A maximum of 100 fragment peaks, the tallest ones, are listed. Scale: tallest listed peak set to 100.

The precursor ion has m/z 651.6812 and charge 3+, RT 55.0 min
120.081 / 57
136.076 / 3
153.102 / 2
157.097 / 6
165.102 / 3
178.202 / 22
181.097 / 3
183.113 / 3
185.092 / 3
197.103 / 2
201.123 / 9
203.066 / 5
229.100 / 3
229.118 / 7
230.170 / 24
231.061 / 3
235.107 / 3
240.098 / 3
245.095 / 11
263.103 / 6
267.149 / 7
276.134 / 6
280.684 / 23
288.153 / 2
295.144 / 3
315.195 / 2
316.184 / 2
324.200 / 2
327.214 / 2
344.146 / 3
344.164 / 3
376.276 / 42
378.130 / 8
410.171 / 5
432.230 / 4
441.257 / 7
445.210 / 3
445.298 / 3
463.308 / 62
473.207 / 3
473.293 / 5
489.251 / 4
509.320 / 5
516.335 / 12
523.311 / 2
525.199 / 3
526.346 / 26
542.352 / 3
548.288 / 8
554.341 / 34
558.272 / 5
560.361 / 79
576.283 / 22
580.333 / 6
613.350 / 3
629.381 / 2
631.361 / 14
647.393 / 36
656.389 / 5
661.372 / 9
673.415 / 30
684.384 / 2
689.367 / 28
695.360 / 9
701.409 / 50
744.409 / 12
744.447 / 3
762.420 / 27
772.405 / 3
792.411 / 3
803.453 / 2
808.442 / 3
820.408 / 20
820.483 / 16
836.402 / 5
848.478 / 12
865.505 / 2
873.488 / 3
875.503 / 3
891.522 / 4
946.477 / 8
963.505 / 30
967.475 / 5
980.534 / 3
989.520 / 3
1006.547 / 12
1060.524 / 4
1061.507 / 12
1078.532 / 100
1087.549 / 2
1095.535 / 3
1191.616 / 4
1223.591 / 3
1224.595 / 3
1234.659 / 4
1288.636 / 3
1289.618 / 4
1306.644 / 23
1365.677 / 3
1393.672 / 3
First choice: RGIGGIFFDDLDSPSK[TMT6plex] 0.99
Formula: C85[13C]4H138N21[15N]O27
Calculated mass: 1952.0206 Da
Intensity explained: 73%
Backbone bonds with an ion: 12 of 15
Organism: Mus musculus
Measured neutral mass: 1952.022 Da
Stretches of unproven order: R1-I3
Annotation: 376.276 (y_1) | 463.308 (y_2) | 560.361 (y_3) | 280.684 (y_3 2+) | 647.393 (y_4) | 324.200 (y_4 2+) | 762.420 (y_5) | 875.503 (y_6) | 327.214 (b_3) | 441.257 (b_5) | 554.341 (b_6) | 701.409 (b_7) | 848.478 (b_8) | 963.505 (b_9) | 1078.532 (b_10) | 1191.616 (b_11) | 1306.644 (b_12) | 1393.672 (b_13) | 445.298 (y_2-H2O) | 542.352 (y_3-H2O) | 629.381 (y_4-H2O) | 315.195 (y_4-H2O 2+) | 744.409 (y_5-H2O) | 1087.549 (y_8-H2O) | 197.103 (b_2-NH3) | 684.384 (b_7-NH3) | 946.477 (b_9-NH3) | 1060.524 (b_10-H2O) | 1061.507 (b_10-NH3) | 1288.636 (b_12-H2O) | 1289.618 (b_12-NH3) | 526.346 (a_6) | 673.415 (a_7) | 820.483 (a_8) | 1365.677 (a_13) | 157.097 (SP-CO internal) | 185.092 (SP internal) | 201.123 (DL-CO internal) | 203.066 (DS internal) | 229.118 (DL internal) | 231.061 (DD internal) | 235.107 (FD-CO internal) | 263.103 (FD internal) | 267.149 (FF-CO internal) | 295.144 (FF internal) | 344.146 (DDL internal) | 378.130 (FDD internal) | 410.171 (FFD internal) | 525.199 (FFDD internal) | 120.081 (immonium F) | 230.170 (whole tag)

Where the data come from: The biological material was derived from Mus musculus. Sample conditions: run type: fraction series; material: liver; genotype: Hlcs floxed; time: 24 h fasted; tmt mix: eGFP-injected control and iCre-injected Hlcs liver knockout; fraction: 2. Cleaved with trypsin. Instrument = Orbitrap Fusion Lumos; fragmentation = HCD.